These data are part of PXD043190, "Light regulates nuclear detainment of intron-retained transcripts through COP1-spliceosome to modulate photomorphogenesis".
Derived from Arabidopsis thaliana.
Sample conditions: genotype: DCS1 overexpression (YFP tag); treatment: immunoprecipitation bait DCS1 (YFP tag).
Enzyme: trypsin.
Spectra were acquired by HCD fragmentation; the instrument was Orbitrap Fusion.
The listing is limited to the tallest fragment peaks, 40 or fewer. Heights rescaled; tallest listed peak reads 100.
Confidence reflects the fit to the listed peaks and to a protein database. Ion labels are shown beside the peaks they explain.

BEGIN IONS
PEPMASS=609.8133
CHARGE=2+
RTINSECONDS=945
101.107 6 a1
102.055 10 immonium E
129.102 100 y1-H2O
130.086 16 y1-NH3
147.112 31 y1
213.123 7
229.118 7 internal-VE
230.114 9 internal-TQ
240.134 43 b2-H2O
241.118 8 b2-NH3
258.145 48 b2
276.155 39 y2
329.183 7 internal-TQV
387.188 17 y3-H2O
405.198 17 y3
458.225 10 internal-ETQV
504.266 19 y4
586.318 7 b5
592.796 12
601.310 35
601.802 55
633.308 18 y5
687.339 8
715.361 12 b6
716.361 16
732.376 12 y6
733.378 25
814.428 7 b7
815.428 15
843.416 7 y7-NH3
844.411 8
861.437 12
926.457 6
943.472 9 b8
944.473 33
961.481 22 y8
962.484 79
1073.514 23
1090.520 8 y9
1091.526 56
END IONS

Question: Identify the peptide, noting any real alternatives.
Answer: KETQVEVEEK
Confidence: secure, 99%
Could also be: none

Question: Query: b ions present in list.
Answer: b2, b5, b6, b7 and b8.

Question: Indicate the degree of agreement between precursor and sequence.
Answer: The deviation from the calculated m/z of 609.8142 is -1.6 ppm.

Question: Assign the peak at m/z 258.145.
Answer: It is b2 at m/z 258.145: the first 2 residues (KE), charge 1+.

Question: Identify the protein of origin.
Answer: AT4g32260/F10M6_100 (PDE334, Q42139), residues 162 to 171 (other genes whose proteins hold it: 1).